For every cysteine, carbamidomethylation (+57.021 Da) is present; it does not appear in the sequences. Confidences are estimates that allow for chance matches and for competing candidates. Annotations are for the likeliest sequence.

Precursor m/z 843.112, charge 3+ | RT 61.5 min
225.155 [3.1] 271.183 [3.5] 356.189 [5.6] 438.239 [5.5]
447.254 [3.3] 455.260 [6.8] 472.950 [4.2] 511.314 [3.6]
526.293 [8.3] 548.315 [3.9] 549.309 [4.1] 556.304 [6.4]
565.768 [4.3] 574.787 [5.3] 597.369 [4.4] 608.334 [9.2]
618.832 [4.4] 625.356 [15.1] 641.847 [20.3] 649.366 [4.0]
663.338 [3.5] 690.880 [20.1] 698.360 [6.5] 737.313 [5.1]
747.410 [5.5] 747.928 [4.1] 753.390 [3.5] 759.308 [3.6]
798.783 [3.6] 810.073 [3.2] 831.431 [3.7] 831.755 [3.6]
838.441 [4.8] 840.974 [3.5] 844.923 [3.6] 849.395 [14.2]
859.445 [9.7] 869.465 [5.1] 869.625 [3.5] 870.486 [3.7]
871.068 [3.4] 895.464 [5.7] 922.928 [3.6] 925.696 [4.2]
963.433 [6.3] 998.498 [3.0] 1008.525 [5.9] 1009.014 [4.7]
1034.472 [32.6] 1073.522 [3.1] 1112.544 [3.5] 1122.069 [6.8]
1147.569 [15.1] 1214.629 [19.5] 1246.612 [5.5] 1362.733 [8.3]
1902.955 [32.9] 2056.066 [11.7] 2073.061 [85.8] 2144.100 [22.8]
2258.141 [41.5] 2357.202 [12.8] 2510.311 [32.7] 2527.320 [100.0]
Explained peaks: y4+ = 447.254; y5+ +T = 548.315; y6+ +D = 663.338; y8+ +GE = 849.395; y9+ +N = 963.433; y10+ +A = 1034.472; y11+ +I = 1147.569; y12+ +V = 1246.612; y18+ = 1902.955; y19++ +I = 1008.525; y20+ +G = 2073.061; y21+ +A = 2144.100; y22+ +N = 2258.141; y22+++ = 753.390; y23+ +V = 2357.202; y24++ +A = 1214.629; b5+ = 455.260; b7+ +GI = 625.356; b14++ = 690.880; y11-NH3++ = 565.768; y20-NH3+ = 2056.066; b5-NH3+ = 438.239; b7-NH3+ = 608.334; b14-H2O+ = 1362.733; a7+ = 597.369; prec+ = 2527.320
Peptide: VAVNAGIDASRLNVIANGEDTSVNK (near certain, 99%)
Mods: none | Chemical formula: C105H179N33O39 | Intensity explained: 70% | Bonds covered: 15 of 24 | Residues the ladder does not order: D8-N13, G18-E19, S22-K25

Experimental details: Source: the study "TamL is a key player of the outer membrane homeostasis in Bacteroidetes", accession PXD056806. This sample is of Flavobacterium johnsoniae origin. Conditions of this sample: medium: CYE medium. For digestion, trypsin was used. The peptides were measured on timsTOF Pro.